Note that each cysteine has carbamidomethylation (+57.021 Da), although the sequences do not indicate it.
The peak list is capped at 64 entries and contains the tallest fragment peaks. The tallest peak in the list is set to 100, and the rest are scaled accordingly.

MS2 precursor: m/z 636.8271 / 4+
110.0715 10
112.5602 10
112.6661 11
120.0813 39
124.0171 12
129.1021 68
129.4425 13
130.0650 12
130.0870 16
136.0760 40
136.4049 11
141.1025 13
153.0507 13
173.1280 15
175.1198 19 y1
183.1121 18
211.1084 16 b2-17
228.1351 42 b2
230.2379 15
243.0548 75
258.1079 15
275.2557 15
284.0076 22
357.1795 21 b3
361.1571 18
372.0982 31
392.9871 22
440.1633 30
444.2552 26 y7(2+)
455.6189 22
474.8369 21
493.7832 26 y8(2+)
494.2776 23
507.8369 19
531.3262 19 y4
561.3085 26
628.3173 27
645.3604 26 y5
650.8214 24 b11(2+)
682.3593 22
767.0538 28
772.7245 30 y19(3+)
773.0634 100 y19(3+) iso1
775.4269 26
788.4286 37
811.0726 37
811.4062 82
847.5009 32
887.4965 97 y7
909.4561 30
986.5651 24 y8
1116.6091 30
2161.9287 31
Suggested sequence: LNEELKVDEETQEVLENLKDR as its M+1 isotope - probable
Modified residues: none; Theoretical neutral mass: 2542.2762 Da; Explained intensity: 31%; Bond coverage: 8 of 20; Protein: 45 kDa calcium-binding protein (SDF4, Q9BRK5); Location: 183-203; Neutral mass: 2543.279 Da (M+1 peak); Order not shown by the fragments: L1-N2, E4-T11, Q12-E13, L15-E16, L18-D20

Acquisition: This sample is of Homo sapiens origin. The digestion used trypsin. Precursor fragmentation: HCD.